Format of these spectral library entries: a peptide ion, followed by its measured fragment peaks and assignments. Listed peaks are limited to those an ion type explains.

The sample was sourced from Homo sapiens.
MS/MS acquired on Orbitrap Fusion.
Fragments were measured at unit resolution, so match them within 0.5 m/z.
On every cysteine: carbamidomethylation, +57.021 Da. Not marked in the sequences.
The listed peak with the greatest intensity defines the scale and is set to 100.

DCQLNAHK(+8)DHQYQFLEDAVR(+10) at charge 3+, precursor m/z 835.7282
185.1	54	y1
248.1	19	a2
276.1	62	b2
355.2	71	y3
404.1	51	b3
470.3	31	y4
517.2	20	b4
599.3	35	y5
614.3	20	b10++
678.5	46	b11++
712.4	46	y6
797.5	23	y19+++
824.3	46	b13++
830.1	34	precursor-H2O+++
859.4	79	y7
860.4	41	y7 isotope
902.3	39	y14++
938.1	41	y15++
970.4	24	y8-NH3
987.5	63	y8
988.5	34	y8 isotope
995.1	90	y16++
1051.7	64	y17++
1115.7	28	y18++
1150.5	100	y9
1151.5	62	y9 isotope
1278.6	31	y10
1279.6	26	y10 isotope
1415.6	26	y11
1416.7	24	y11 isotope
1530.6	23	y12
Match confidence: 99%

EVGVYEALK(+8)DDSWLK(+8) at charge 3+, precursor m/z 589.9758
155.0	45	y1
159.1	32	imm. W
201.1	100	a2
211.1	28	b2-H2O
229.0	13	b2
268.1	29	y2
367.1	13	b4-H2O
454.3	16	y3
541.2	22	y4
546.5	26	y9++
601.9	18	y10-H2O++
610.9	27	y10++
656.3	14	y5
692.5	70	y11++
770.5	39	y13++
771.4	46	y6
772.3	13	y6 isotope
907.4	45	y7
908.4	17	y7 isotope
1020.4	22	y8
1021.4	13	y8 isotope
1091.5	29	y9
1092.5	16	y9 isotope
1220.5	14	y10
Match confidence: 99%

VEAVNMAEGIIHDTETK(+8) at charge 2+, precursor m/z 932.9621
155.0	15	y1
201.1	23	a2
229.1	49	b2
256.1	13	y2
300.1	56	b3
371.2	14	a4
399.1	9	b4
486.3	12	y4
496.2	8	b5-NH3
601.3	13	y5
720.4	11	y6-H2O
738.4	100	y6
739.3	37	y6 isotope
783.5	7	y14++
851.4	22	y7
852.4	8	y7 isotope
964.4	8	y8
1021.5	29	y9
1022.5	14	y9 isotope
1132.5	8	y10-H2O
1150.5	25	y10
1151.5	13	y10 isotope
1221.5	40	y11
1222.5	25	y11 isotope
1352.6	20	y12
1353.5	12	y12 isotope
1466.6	28	y13
1467.6	25	y13 isotope
Match confidence: 99%

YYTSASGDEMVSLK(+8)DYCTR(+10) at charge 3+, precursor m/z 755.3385
185.1	10	y1
299.1	100	a2
327.1	26	b2
428.2	9	b3 or y3-H2O
446.2	11	y3
530.8	6	y8++
580.3	6	y9++
609.3	36	y4
610.3	11	y4 isotope
645.8	8	y10++
710.4	14	y11++
724.3	38	y5
725.3	12	y5 isotope
767.9	7	y12++
796.2	7	y13++
840.0	30	y14++
860.3	36	y6
861.3	13	y6 isotope
875.6	27	y15++
918.8	16	y16++
969.6	30	y17++
973.5	28	y7
974.5	10	y7 isotope
1060.4	99	y8
1061.5	39	y8 isotope
1159.5	43	y9
1160.5	22	y9 isotope
1290.6	22	y10
1419.6	12	y11
1591.6	8	y13
Match confidence: 99%